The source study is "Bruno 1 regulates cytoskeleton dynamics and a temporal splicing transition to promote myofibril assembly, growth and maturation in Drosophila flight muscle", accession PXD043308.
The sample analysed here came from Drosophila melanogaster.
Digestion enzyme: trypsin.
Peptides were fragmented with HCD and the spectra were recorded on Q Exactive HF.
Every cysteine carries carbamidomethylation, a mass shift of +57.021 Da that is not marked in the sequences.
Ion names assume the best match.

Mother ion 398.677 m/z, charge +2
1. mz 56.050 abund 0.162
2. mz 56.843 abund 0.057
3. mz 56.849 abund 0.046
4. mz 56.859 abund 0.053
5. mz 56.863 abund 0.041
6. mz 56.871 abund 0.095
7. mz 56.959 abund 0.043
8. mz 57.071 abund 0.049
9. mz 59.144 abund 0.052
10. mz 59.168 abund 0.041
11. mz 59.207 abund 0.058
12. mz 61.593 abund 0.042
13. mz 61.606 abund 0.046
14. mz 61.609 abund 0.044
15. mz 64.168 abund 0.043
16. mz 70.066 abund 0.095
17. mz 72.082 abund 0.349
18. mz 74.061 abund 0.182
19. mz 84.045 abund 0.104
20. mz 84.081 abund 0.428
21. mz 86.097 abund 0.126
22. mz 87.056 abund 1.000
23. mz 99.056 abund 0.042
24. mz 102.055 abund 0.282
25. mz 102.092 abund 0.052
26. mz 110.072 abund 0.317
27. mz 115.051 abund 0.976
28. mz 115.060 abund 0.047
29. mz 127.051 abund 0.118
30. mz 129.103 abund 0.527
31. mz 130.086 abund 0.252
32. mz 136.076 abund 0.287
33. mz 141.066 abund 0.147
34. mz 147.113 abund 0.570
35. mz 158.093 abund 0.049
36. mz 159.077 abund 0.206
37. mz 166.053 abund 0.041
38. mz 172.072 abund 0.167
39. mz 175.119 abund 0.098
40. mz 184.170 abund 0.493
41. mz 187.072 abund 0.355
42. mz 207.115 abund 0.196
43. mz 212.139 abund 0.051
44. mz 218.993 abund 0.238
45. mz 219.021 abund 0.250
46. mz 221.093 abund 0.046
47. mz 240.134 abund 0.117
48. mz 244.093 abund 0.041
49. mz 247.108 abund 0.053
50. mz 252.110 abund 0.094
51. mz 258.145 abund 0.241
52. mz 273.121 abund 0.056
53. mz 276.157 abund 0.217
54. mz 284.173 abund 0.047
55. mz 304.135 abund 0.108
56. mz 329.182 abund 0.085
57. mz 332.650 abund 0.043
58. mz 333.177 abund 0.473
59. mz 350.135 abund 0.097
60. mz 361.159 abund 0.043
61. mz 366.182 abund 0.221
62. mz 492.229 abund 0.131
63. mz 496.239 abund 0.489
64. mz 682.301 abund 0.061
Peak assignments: 147.113 y1 | 276.157 y2 | 333.177 y3 | 496.239 y4 | 682.301 y6 | 115.051 b2 | 172.072 b3 | 129.103 y1-H2O | 130.086 y1-NH3 | 258.145 y2-H2O | 304.135 y5-H2O^2 | 332.650 y6-H2O^2 | 361.159 y7-H2O^2 | 87.056 a2 | 159.077 GE-CO internal | 187.072 GE internal | 221.093 YG internal | 244.093 GGE internal | 350.135 GEY internal | 84.045 immonium E-H2O | 84.081 immonium K-NH3 | 102.055 immonium E | 136.076 immonium Y
Rank 1: GGGEYGEK (confidence 99%)
Molecular formula: C33H49N9O14 | Theoretical neutral mass: 795.3399 Da | Intensity explained: 61% | Neutral mass: 795.339 Da | Order not shown by the fragments: none